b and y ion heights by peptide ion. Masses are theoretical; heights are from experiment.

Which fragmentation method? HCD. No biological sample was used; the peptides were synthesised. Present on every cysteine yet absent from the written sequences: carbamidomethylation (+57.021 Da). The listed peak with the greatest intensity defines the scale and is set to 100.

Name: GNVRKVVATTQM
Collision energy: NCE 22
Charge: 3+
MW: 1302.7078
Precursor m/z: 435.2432
Mass | Height | annotation
150.0583 | 100 | y1
172.0717 | 6 | b2
271.1401 | 2 | b3
278.1169 | 5 | y2
327.7059 | 4 | b6++
377.2401 | 5 | b7++
412.7587 | 7 | b8++
463.2825 | 25 | b9++
513.8063 | 48 | b10++
555.3362 | 4 | b5
577.8356 | 72 | b11++
654.4045 | 3 | b6
753.4730 | 4 | b7
824.5101 | 4 | b8
925.5578 | 4 | b9
//

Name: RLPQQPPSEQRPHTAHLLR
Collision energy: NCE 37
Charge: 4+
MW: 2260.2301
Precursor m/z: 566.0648
Mass | Height | annotation
175.1190 | 20 | y1
184.1263 | 7 | b3++
248.1555 | 20 | b4++
269.6766 | 5 | y4++
270.1924 | 35 | b2
288.2030 | 3 | y2
312.1848 | 4 | b5++
367.2452 | 3 | b3
401.2871 | 4 | y3
410.2389 | 2 | y10+++
495.3038 | 59 | b4
514.6147 | 12 | y13+++
538.3460 | 6 | y4
546.9656 | 25 | y14+++
550.8254 | 2 | y9++
609.3831 | 4 | y5
614.8547 | 18 | y10++
623.3624 | 40 | b5
679.3760 | 7 | y11++
710.4308 | 4 | y6
722.8920 | 26 | y12++
771.4184 | 100 | y13++
776.4106 | 2 | b13++
819.9448 | 75 | y14++
883.9741 | 2 | y15++
944.5425 | 13 | y8
//

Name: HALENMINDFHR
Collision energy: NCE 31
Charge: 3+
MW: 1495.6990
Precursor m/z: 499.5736
Mass | Height | annotation
175.1190 | 12 | y1
209.1033 | 13 | b2
230.1268 | 4 | y3++
283.1401 | 1 | b5++
287.6403 | 1 | y4++
312.1779 | 6 | y2
322.1874 | 4 | b3
344.6617 | 5 | y5++
348.6603 | 1 | b6++
401.2037 | 2 | y6++
451.2299 | 11 | b4
459.2463 | 27 | y3
466.7240 | 1 | y7++
565.2729 | 68 | b5
574.2732 | 19 | y4
588.2667 | 1 | y9++
680.3273 | 2 | y11++
688.3162 | 100 | y5
696.3134 | 60 | b6
801.4002 | 20 | y6
809.3975 | 4 | b7
932.4407 | 2 | y7
1038.4673 | 2 | b9
1046.4836 | 2 | y8
1185.5358 | 1 | b10
//

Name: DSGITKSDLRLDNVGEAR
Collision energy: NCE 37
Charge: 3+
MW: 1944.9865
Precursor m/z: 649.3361
Mass | Height | annotation
175.1190 | 25 | y1
203.0663 | 7 | b2
246.1561 | 40 | y2
260.0877 | 20 | b3
345.1768 | 6 | b7++
432.2201 | 8 | y4
537.2829 | 4 | b10++
571.8174 | 100 | y10++
602.3144 | 6 | b6
629.3309 | 6 | y11++
645.3315 | 23 | y6
672.8469 | 40 | y12++
736.8944 | 34 | y13++
760.3584 | 8 | y7
787.4183 | 79 | y14++
872.4710 | 19 | y16++
873.4424 | 13 | y8
//